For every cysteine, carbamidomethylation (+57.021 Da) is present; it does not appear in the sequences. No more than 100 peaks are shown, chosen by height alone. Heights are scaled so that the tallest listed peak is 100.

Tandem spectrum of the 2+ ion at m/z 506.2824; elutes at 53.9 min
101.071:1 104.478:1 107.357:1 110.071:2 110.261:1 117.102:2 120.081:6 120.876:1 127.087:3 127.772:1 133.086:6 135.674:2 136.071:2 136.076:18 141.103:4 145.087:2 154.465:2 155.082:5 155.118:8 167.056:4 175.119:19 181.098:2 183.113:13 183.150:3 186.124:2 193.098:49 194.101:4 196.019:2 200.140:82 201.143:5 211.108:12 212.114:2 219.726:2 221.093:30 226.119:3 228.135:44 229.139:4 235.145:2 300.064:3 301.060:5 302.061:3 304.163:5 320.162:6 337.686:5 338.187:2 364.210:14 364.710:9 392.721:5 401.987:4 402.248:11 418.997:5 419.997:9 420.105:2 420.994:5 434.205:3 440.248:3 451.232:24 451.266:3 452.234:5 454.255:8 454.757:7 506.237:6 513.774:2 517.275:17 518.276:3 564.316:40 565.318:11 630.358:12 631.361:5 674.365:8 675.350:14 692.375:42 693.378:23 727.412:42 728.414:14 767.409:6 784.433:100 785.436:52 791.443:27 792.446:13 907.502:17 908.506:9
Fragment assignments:
| m/z | ion |
|---|---|
| 175.12 | y1+ +R |
| 402.25 | y3+ +NL |
| 517.28 | y4+ +D |
| 630.36 | y5+ +L |
| 727.41 | y6+ +P |
| 364.21 | y6++ |
| 784.43 | y7+ +G |
| 392.72 | y7++ |
| 228.14 | b2+ +NL |
| 767.41 | y7-NH3+ |
| 211.11 | b2-NH3+ |
| 200.14 | a2+ |
| 127.09 | int GP-CO |
| 155.08 | int GP |
| 201.14 | a2+ 13C |
| 212.11 | b2-NH3+ 13C |
| 229.14 | b2+ 13C |
| 364.71 | y6++ 13C |
| 518.28 | y4+ 13C |
| 631.36 | y5+ 13C |
| 728.41 | y6+ 13C |
| 785.44 | y7+ 13C |
Proposed peptide: NLGPLDNLR
Match confidence: 99%
Modifications: none
Theoretical neutral mass: 1010.5509 Da
Precursor error: -0.6 ppm
Intensity explained: 48%
Cleavages seen: 6 of 8
Protein match: Leucine-rich repeat protein (PBANKA_1012500, A0A509AN43)
Residues: 1217-1225
Taxon: Plasmodium berghei
Order taken from the database: N1-L2, N7-L8
Further peaks fit a co-eluting peptide: GYVQIFER, charge 2, m/z 506.27; its peaks: b2+ 221.09, y2+ 304.16, b3+ 320.16, y3+ 451.23, y4+ 564.32, y5+ 692.38, y6+ 791.44

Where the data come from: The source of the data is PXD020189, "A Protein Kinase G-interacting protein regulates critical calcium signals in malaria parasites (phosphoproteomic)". The sample derives from Plasmodium berghei ANKA. The study examines how the cGMP-dependent protein kinase PKG controls calcium signals in malaria parasites through its partner protein ICM1. Phosphoproteomic analysis in Plasmodium berghei gametocytes maps a densely phosphorylated ICM1 region whose phosphorylation depends on PKG activity. Proteins separated by SDS-PAGE, 180-220 kDa band excised, in-gel trypsin digestion, TiO2 then Fe-NTA phosphopeptide enrichment; nanoLC C18 90 min gradient, Orbitrap Fusion Lumos DDA with HCD. Experimental condition: strain: ANKA. Proteolysis was carried out with trypsin. The peptides were measured on Orbitrap Fusion Lumos.